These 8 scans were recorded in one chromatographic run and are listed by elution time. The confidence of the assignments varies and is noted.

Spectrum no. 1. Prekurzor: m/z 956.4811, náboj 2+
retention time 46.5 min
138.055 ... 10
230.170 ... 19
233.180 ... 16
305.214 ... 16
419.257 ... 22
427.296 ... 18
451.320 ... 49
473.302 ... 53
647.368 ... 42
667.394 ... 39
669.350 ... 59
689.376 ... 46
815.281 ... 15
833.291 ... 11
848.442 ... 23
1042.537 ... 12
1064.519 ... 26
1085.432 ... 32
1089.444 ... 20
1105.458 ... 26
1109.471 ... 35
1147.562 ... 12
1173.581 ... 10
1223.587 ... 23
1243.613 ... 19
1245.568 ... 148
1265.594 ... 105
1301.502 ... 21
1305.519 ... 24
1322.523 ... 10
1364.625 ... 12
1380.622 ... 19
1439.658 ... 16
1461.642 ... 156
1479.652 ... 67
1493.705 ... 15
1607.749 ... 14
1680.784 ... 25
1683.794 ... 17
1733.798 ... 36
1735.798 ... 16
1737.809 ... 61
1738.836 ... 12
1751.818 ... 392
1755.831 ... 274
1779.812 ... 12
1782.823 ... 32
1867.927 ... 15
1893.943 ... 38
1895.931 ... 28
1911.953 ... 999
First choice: [+304.2071]-NIDSNPYDTDK[+304.2071] plus a sodium ion in place of a proton (+21.982 Da), site not determined, highly likely
Peaks accounted for: 451.32 is y1, 667.39 is y3, 1064.52 is y6, 1265.59 is y8, 1380.62 is y9, 1493.71 is y10, 419.26 is b1, 647.37 is b3, 848.44 is b5, 1245.57 is b8, 1461.64 is b10, 1911.95 is p, 305.21 is whole tag

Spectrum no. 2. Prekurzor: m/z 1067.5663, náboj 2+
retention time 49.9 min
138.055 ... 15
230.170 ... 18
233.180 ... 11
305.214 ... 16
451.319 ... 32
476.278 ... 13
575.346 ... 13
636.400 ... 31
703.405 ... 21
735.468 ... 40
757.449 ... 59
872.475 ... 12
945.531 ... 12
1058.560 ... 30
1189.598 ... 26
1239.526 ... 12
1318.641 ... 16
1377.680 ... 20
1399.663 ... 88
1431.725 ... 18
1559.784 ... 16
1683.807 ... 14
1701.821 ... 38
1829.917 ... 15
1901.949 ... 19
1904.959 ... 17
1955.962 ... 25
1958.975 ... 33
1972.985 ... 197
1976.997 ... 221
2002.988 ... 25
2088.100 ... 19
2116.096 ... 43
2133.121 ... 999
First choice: [+304.2071]-GNVQLETSEDVGQK[+304.2071] and a sodium ion in place of a proton (+21.982 Da), position not fixed by the fragments, highly likely
Protein's organism: Rattus norvegicus
Peaks accounted for: 451.32 is y1, 636.40 is y3, 735.47 is y4, 872.48 is y5, 1189.60 is y8, 1318.64 is y9, 1431.73 is y10, 1559.78 is y11, 476.28 is b2, 575.35 is b3, 703.41 is b4, 945.53 is b6, 1399.66 is b10, 1683.81 is b13, 1058.56 is p-H2O²⁺, 305.21 is whole tag

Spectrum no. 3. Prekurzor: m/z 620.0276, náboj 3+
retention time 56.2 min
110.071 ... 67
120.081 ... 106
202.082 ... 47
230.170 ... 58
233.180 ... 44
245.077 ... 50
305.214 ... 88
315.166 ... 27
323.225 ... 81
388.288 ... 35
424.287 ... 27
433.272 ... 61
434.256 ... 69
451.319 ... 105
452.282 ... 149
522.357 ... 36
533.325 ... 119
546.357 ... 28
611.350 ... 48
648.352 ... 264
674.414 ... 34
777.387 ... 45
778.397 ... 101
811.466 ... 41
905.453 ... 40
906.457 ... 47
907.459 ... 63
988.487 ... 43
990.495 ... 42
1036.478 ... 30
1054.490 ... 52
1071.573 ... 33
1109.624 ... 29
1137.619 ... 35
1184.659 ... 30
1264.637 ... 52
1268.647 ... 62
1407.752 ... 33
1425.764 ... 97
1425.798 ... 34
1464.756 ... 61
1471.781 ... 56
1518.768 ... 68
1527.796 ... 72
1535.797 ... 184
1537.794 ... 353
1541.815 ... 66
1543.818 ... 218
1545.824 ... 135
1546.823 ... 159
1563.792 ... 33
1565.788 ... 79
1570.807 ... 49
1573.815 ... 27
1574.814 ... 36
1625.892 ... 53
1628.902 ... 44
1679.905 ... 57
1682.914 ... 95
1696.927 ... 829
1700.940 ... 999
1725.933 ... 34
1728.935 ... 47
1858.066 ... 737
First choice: no confident match

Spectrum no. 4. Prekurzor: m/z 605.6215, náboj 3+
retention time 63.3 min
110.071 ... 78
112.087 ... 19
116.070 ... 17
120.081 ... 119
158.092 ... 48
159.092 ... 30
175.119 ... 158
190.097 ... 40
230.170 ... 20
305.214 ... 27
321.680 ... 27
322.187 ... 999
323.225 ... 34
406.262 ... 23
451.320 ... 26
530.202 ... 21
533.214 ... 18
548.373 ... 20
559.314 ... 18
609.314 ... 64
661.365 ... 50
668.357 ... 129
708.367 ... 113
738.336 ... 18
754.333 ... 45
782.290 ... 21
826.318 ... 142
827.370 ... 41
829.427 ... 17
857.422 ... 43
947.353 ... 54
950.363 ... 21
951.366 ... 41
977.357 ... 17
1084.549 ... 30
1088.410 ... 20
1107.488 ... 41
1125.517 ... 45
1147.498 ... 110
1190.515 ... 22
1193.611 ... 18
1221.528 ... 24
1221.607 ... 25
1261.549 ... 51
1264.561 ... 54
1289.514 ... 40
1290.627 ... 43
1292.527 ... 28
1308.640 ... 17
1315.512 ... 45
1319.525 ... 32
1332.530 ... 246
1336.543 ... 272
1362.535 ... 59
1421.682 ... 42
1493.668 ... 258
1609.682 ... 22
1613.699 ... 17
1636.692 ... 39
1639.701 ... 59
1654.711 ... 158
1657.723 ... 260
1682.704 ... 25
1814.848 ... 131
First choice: [+304.2071]-TFDTNSDGTIDFR + a sodium ion in place of a proton (+21.982 Da) (site open), about even
Peaks accounted for: 175.12 is y1, 322.19 is y2, 708.37 is y6, 1147.50 is y10, 406.26 is b1, 668.36 is b3, 1107.49 is b7, 1493.67 is b11, 158.09 is y1-NH3, 827.37 is y7-H2O, 1814.85 is p, 112.09 is immonium R-NH3, 120.08 is immonium F, 305.21 is whole tag

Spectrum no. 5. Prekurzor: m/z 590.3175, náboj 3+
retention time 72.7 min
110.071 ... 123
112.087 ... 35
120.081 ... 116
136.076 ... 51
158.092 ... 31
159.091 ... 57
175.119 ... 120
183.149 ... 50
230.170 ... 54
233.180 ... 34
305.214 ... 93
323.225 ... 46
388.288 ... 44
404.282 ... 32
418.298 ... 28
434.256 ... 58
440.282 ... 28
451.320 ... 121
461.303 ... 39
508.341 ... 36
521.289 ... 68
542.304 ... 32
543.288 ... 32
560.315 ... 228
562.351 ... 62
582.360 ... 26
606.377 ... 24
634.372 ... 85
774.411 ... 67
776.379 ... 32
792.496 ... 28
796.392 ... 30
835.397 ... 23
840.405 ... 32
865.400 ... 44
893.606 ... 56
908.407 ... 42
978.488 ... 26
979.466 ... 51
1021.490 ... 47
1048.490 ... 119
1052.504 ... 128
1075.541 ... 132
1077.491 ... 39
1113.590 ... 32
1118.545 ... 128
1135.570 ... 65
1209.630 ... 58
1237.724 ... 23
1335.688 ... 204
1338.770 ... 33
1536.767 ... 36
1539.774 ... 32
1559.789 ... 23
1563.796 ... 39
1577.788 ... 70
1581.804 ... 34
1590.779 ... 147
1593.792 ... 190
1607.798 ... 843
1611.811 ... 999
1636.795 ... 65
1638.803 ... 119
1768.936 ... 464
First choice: [+304.2071]-ESLPIEVDQLSGR with a sodium ion in place of a proton (+21.982 Da); the site is not settled, highly likely
Protein's organism: Rattus norvegicus
Peaks accounted for: 175.12 is y1, 560.32 is y5, 774.41 is y7, 1135.57 is y10, 1335.69 is y12, 434.26 is b1, 521.29 is b2, 634.37 is b3, 1209.63 is b8, 158.09 is y1-NH3, 542.30 is y5-H2O, 543.29 is y5-NH3, 908.41 is y8-NH3, 1021.49 is y9-NH3, 1118.55 is y10-NH3, 1577.79 is b12-NH3, 606.38 is a3, 1768.94 is p, 112.09 is immonium R-NH3, 305.21 is whole tag

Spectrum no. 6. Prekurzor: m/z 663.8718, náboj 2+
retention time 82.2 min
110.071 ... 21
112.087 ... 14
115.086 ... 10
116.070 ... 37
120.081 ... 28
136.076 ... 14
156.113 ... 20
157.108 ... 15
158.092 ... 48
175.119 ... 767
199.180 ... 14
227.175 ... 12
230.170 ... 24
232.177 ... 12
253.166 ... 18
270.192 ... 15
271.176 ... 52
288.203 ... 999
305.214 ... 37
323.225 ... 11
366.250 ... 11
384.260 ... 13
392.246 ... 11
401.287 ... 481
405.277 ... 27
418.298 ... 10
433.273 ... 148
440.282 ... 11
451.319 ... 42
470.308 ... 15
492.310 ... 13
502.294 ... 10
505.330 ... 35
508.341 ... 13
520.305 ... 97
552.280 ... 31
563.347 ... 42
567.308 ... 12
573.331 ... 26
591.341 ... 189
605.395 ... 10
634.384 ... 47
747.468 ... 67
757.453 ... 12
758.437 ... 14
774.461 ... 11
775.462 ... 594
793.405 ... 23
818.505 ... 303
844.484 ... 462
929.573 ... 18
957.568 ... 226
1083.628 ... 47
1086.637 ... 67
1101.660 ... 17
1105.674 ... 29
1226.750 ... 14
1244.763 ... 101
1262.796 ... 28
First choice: [+304.2071]-QSAALC[+47.9847]LLR, highly likely
Modified residues: a TMTpro tag on the N-terminus and trioxidation on C6; Formula: C49[13C]7H100N14[15N]2O18S; Explained intensity: 68%; Bond coverage: 7 of 8; Residues whose order the peaks leave open: A4-L5
Peaks accounted for: 175.12 is y1, 288.20 is y2, 401.29 is y3, 552.28 is y4, 433.27 is b1, 520.31 is b2, 591.34 is b3, 775.46 is b5, 157.11 is y1-H2O, 158.09 is y1-NH3, 270.19 is y2-H2O, 271.18 is y2-NH3, 384.26 is y3-NH3, 502.29 is b2-H2O, 573.33 is b3-H2O, 757.45 is b5-H2O, 758.44 is b5-NH3, 405.28 is a1, 492.31 is a2, 563.35 is a3, 747.47 is a5, 199.18 is int. LL-CO, 227.18 is int. LL, 112.09 is immonium R-NH3, 305.21 is whole tag

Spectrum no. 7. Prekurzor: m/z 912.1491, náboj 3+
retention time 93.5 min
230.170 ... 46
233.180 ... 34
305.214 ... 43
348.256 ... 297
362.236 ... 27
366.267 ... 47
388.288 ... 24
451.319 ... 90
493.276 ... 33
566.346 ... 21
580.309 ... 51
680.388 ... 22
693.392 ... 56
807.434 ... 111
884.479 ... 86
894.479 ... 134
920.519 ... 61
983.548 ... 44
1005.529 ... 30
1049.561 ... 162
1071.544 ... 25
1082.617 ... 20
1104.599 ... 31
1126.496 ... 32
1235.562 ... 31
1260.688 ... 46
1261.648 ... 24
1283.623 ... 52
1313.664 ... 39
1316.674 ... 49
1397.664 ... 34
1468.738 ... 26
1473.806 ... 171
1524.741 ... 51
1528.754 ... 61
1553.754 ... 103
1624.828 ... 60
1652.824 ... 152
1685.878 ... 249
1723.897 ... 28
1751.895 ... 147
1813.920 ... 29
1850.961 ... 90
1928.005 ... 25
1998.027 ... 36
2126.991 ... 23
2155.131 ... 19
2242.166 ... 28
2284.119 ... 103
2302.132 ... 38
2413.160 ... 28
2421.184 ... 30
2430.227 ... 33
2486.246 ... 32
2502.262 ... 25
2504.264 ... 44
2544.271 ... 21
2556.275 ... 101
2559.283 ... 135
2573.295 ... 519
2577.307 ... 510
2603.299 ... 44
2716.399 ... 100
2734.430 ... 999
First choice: [+304.2071]-GMSLNLEPDNVGVVVFGNDK[+304.2071] + a sodium ion in place of a proton (+21.982 Da) (site open), highly likely
Peaks accounted for: 451.32 is y1, 566.35 is y2, 680.39 is y3, 884.48 is y5, 983.55 is y6, 1082.62 is y7, 1685.88 is y13, 1928.01 is y15, 2155.13 is y17, 2242.17 is y18, 362.24 is b1, 493.28 is b2, 580.31 is b3, 693.39 is b4, 807.43 is b5, 920.52 is b6, 1049.56 is b7, 1283.62 is b9, 1397.66 is b10, 1553.75 is b12, 1652.82 is b13, 1751.90 is b14, 1850.96 is b15, 1998.03 is b16, 2284.12 is b19, 1624.83 is a13, 1723.90 is a14, 2734.43 is p, 305.21 is whole tag

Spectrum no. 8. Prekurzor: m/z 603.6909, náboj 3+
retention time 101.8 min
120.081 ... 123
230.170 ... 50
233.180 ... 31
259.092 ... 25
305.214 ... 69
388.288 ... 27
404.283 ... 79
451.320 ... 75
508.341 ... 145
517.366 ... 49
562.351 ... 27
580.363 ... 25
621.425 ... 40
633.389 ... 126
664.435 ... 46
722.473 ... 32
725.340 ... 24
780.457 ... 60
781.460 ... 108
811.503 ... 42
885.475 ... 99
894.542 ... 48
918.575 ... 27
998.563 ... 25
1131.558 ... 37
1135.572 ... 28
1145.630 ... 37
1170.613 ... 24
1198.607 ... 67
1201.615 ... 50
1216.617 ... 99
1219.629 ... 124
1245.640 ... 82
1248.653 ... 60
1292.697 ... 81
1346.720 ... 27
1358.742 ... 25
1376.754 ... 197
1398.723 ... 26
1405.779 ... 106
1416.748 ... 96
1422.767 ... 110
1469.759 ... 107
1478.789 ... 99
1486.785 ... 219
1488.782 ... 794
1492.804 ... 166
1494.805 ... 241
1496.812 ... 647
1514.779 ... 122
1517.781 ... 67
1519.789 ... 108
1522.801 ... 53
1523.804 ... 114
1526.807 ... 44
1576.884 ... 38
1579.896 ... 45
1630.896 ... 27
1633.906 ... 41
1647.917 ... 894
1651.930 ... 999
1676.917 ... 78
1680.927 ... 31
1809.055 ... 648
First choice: [+304.2071]-VIFFLPWEK[+304.2071] and a sodium ion in place of a proton (+21.982 Da), position not fixed by the fragments, about even
Peaks accounted for: 451.32 is y1, 885.48 is y4, 998.56 is y5, 1145.63 is y6, 1292.70 is y7, 1405.78 is y8, 404.28 is b1, 517.37 is b2, 664.44 is b3, 811.50 is b4, 1358.74 is b8, 1809.06 is p, 120.08 is immonium F, 305.21 is whole tag

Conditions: The sample derives from Rattus norvegicus. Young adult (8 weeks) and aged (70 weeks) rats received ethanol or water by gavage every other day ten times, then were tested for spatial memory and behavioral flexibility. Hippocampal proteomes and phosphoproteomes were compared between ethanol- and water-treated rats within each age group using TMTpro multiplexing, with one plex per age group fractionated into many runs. Sample details: material: hippocampus; time: aged (70 weeks old at start); tmt mix: ethanol gavage and water gavage rats; fraction: 17. enzyme=trypsin. The instrument in this experiment was Q Exactive HF.